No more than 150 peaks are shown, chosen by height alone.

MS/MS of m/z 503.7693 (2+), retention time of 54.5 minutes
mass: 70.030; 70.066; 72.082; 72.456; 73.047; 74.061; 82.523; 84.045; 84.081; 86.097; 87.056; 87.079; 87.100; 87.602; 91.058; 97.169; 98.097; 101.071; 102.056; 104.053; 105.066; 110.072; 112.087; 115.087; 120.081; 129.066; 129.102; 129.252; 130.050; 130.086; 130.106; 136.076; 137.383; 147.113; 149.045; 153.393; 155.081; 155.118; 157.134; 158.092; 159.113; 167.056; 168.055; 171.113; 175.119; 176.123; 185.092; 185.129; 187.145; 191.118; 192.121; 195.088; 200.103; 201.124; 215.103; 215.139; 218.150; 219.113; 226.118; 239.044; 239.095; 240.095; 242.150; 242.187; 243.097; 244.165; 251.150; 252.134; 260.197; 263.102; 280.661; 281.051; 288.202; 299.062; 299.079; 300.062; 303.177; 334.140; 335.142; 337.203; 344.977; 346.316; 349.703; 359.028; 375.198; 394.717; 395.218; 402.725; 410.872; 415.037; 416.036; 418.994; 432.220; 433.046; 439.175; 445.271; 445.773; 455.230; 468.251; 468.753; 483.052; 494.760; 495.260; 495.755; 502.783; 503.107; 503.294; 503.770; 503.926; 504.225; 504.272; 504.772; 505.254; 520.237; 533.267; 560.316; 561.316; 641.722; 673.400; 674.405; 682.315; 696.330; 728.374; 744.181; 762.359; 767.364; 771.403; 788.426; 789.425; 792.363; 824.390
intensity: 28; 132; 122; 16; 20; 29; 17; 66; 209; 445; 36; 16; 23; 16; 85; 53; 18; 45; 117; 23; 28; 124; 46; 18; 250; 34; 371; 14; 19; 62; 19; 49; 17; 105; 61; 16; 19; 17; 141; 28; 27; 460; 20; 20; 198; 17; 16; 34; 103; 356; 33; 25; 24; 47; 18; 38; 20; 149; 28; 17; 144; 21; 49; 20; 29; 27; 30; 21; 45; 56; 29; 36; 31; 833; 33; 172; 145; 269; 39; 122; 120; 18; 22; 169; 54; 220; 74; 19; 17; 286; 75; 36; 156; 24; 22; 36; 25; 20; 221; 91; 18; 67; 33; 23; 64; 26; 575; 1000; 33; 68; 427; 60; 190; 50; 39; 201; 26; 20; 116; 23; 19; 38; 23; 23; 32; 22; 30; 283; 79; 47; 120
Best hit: AFDLKEQR
Chance of being right: 99%
Formula: C44H71N13O14
Precursor mass error: -0.3 ppm
Explained intensity: 47%
Bond coverage: 7 of 7
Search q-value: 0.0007
Observed mass: 1005.524 Da
Order taken from the database: none
Identified fragments:
immonium E-H2O	84.045
immonium K-NH3	84.081
immonium L/I	86.097
immonium L/I M+1	87.100
immonium Q	101.071
immonium E	102.056
immonium R-NH3	112.087
immonium F	120.081
y1-NH3	158.092
y1	175.119
y1 M+1	176.123
a2	191.118
a2 M+1	192.121
b2	219.113
y4(2+)	280.661
y2	303.177
b3	334.140
b3 M+1	335.142
y5(2+)	337.203
y6(2+)	394.717
y6(2+) M+1	395.218
y3	432.220
y7(2+)	468.251
y7(2+) M+1	468.753
parent-H2O(2+)	494.760
parent-H2O(2+) M+1	495.260
parent(2+)	503.770
parent(2+) M+1	504.272
parent(2+) M+2	504.772
y4	560.316
y4 M+1	561.316
y5	673.400
y5 M+1	674.405
y6-NH3	771.403
y6	788.426
y6 M+1	789.425
Probable second peptide in the scan: AIGAYSAEAR, charge 2, m/z 504.76; its peaks: b2 185.129, b3 242.150, y3 375.198, y5 533.267, y6 696.330, y7 767.364, y8 824.390

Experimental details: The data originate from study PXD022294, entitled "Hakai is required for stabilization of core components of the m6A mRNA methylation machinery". Organism(s): Drosophila melanogaster. Experimental condition: strain: S2R+; material: cells; genotype: control knockdown (lacZ dsRNA). Proteolysis: trypsin. Setup: Q Exactive Plus, HCD.